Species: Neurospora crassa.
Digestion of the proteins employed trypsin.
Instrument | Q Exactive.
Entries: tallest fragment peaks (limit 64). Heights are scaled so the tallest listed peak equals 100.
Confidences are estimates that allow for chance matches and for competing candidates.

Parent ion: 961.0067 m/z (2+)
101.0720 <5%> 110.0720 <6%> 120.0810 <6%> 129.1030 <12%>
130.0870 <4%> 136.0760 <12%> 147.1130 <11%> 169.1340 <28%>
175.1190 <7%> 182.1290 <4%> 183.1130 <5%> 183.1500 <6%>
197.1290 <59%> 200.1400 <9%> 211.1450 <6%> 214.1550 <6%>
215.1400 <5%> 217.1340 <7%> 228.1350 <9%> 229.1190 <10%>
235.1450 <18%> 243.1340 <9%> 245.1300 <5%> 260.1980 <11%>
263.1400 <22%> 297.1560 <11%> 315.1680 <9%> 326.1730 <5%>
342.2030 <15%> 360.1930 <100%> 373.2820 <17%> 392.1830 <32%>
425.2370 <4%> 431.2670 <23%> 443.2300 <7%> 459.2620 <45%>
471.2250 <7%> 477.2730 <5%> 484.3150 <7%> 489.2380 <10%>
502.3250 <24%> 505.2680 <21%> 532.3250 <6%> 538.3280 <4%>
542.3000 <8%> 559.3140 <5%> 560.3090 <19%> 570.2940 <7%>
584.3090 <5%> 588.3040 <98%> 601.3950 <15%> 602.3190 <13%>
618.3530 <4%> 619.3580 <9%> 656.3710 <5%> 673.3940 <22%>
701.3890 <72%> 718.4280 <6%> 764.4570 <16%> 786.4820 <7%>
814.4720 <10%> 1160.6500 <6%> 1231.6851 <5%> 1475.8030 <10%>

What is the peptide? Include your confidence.
1) QVSMPFASQQVVSPFLR	very strong, 99%

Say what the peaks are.
a1 101.0720, immonium F 120.0810, y1 175.1190, a2 200.1400, b2 228.1350, b3-H2O 297.1560, b3 315.1680, y4 532.3250, y5 619.3580, y6 718.4280, y10 1160.6500, y11 1231.6851, y13 1475.8030

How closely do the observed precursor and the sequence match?
m/z (calc) = 961.0037; error = +3.2 ppm.